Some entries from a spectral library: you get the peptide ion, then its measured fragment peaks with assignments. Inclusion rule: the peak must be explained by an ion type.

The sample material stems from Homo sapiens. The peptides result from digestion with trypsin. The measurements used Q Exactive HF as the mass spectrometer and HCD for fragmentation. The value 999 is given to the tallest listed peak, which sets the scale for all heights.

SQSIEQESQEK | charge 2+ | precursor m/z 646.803
129.102 325 "y1-H2O"
130.085 82 "y1-NH3"
147.113 204 "y1"
173.129 120 "int. SI-CO"
188.102 75 "a2"
199.072 150 "b2-NH3"
201.123 176 "int. SI"
216.098 897 "b2"
258.107 75 "int. EQ"
258.143 109 "y2-H2O"
276.154 87 "y2"
285.120 380 "b3-H2O"
303.130 281 "b3"
398.205 95 "b4-H2O"
491.247 303 "y4"
620.286 201 "y5"
637.796 112 "precursor-H2O²⁺"
638.284 81 "precursor-NH3²⁺"
731.325 136 "y6-NH3"
748.350 223 "y6"
859.382 152 "y7-H2O"
877.390 702 "y7"
990.477 275 "y8"
1077.508 999 "y9"
How sure: 99%

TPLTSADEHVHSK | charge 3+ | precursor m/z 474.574
110.071 387 "imm(H)"
129.103 999 "y1-H2O"
130.086 354 "y1-NH3"
147.113 678 "y1"
171.114 473 "a2"
199.106 317 "b2"
234.143 301 "y2"
312.191 170 "b3"
359.684 196 "y6-H2O²⁺"
371.201 264 "y3"
470.271 152 "y4"
496.232 175 "y9-H2O²⁺"
505.232 298 "y9²⁺"
555.764 745 "y10²⁺"
612.295 308 "y11²⁺"
718.364 294 "y6-H2O"
736.366 159 "y6"
851.390 246 "y7"
922.435 177 "y8"
1009.458 249 "y9"
How sure: 99%

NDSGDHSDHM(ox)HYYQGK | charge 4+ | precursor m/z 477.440
136.076 999 "imm(Y)"
147.113 986 "y1"
186.123 174 "y2-H2O"
202.082 203 "a2"
204.135 399 "y2"
230.077 164 "b2"
315.168 216 "y3-NH3"
398.193 204 "y6²⁺"
495.257 500 "y4"
530.885 182 "y13³⁺"
540.241 160 "y8²⁺"
559.895 275 "y14³⁺"
609.274 236 "y10-CH4SO²⁺"
641.274 230 "y10²⁺"
658.322 473 "y5"
795.383 256 "y6"
How sure: 99%

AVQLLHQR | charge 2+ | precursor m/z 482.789
72.081 929 "imm(V)"
84.045 190 "imm(Q-NH3)"
86.097 999 "imm(L/I)"
101.071 447 "imm(Q)"
110.072 273 "imm(H)"
143.118 787 "a2"
171.113 254 "b2"
175.119 504 "y1"
299.171 319 "b3"
303.177 173 "y2"
389.224 411 "y6-NH3²⁺"
397.735 130 "y6²⁺"
440.237 374 "y3"
447.268 110 "y7²⁺"
553.321 406 "y4"
666.405 432 "y5"
777.435 108 "y6-NH3"
794.463 443 "y6"
How sure: 99%